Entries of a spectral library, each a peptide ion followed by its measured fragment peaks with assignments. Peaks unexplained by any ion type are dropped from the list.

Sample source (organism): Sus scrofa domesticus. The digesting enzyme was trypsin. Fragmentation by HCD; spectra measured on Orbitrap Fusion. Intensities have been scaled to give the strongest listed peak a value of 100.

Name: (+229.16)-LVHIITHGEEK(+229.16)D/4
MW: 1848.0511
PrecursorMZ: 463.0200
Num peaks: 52
102.055 3 imm E
110.071 100 imm H
134.045 1 y1
159.076 3 int(GE-CO)
167.093 4 int(HG-CO)
187.071 2 int(GE)
195.087 6 int(HG)
199.180 4 int(II-CO)
211.119 4 int(TH-CO)
215.139 1 int(IT)
221.103 2 int(TH-H2O)
223.155 3 int(HI-CO)
227.175 1 int(II)
230.170 49 tag ion
239.114 7 int(TH)
251.150 2 int(HI)
290.194 19 b3(2+)
296.135 2 int(THG)
301.674 1 y3-H2O(2+)
306.120 2 int(HGE-H2O)
315.259 12 a1
324.130 2 int(HGE)
343.254 39 b1
346.736 7 b4(2+)
348.556 2 b7(3+)
403.279 2 b5(2+)
414.328 8 a2
425.178 2 int(THGE)
442.322 49 b2
444.797 7 b6-H2O(2+)
453.174 1 int(HGEE)
453.804 2 b6(2+)
472.237 8 y6(2+)
487.307 4 int(EK(+229.16))
491.303 14 y2
522.761 1 y7(2+)
551.386 6 a3
579.381 29 b3
602.335 4 y3-H2O
620.345 9 y3
664.470 1 a4
673.368 2 int(GEEK(+229.16))
692.466 5 b4
731.377 2 y4-H2O
749.387 5 y4
788.398 3 y5-H2O
805.549 2 b5
806.408 20 y5
888.585 2 b6-H2O
906.593 1 b6
943.467 2 y6
1044.512 1 y7
Confidence: 99%

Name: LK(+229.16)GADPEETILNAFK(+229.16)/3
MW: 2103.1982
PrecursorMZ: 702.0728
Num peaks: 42
102.055 4 imm E
120.081 9 imm F
185.092 4 int(DP-CO)
187.144 8 int(TI-CO)
197.128 6 int(TI-H2O)
199.107 21 int(PE-CO)
213.087 8 int(DP)
215.139 4 int(TI)
227.102 37 int(PE)
228.134 5 int(LN)
230.170 69 tag ion
231.097 4 int(ET)
244.093 11 int(GAD)
324.119 4 int(DPE-H2O)
342.129 8 int(DPE)
356.145 28 int(PEE)
376.275 85 y1
457.193 10 int(PEET)
470.769 10 b7(2+)
471.349 13 b2
486.323 4 int(K(+229.16)GA)
523.344 67 y2
528.370 5 b3
535.290 16 b8(2+)
571.412 5 a4
576.808 25 b9-H2O(2+)
585.814 22 b9(2+)
594.381 43 y3
599.407 12 b4
601.350 24 int(K(+229.16)GAD)
691.398 13 y4-NH3
696.424 8 b5-H2O
708.423 73 y4
714.434 100 b5
804.482 10 y5-NH3
821.507 56 y5
934.592 7 y6
940.529 11 b7
1035.638 5 y7
1069.571 6 b8
1152.612 7 b9-H2O
1170.617 5 b9
Confidence: 99%

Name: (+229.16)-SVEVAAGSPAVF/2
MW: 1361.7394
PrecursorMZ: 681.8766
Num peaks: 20
102.055 12 imm E
120.081 41 imm F
166.086 5 y1
198.087 6 int(AGS-H2O)
216.098 5 int(AGS)
230.170 100 tag ion
256.129 6 int(SPA)
265.154 8 y2
268.165 14 int(PAV)
317.202 10 b1
416.271 8 b2
545.314 37 b3
616.386 5 a4
644.382 48 b4
715.419 63 b5
786.456 33 b6
843.476 29 b7
902.514 18 a8
912.498 32 b8-H2O
930.510 36 b8
Confidence: 99%

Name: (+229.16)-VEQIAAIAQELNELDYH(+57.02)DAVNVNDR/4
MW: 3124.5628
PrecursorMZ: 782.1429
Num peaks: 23
101.071 11 imm Q
110.071 17 imm H
136.075 25 imm Y
175.119 40 y1
230.170 100 tag ion
329.146 8 int(AQE)
329.238 8 b1
458.281 17 b2
548.758 15 y9(2+)
586.339 64 b3
617.299 19 y5
630.292 10 y10(2+)
699.423 37 b4
744.353 8 y12(2+)
770.461 48 b5
787.405 24 y7
841.498 98 b6
865.892 9 y14(2+)
902.431 26 y8
954.577 16 b7
1007.614 11 b8-H2O
1025.616 13 b8
1096.512 15 y9
Confidence: 90%

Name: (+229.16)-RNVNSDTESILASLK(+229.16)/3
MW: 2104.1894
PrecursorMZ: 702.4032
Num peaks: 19
102.055 7 imm E
230.170 100 tag ion
376.275 89 y1
458.246 48 b6(2+)
489.359 20 y2
508.770 9 b7(2+)
564.286 5 b8-H2O(2+)
573.290 37 b8(2+)
576.391 51 y3
607.801 41 b9-H2O(2+)
616.806 69 b9(2+)
647.428 62 y4
664.344 12 b10-H2O(2+)
673.349 18 b10(2+)
729.889 11 b11(2+)
760.512 39 y5
915.478 13 b6
1214.591 8 b9-H2O
1232.602 10 b9
Confidence: 99%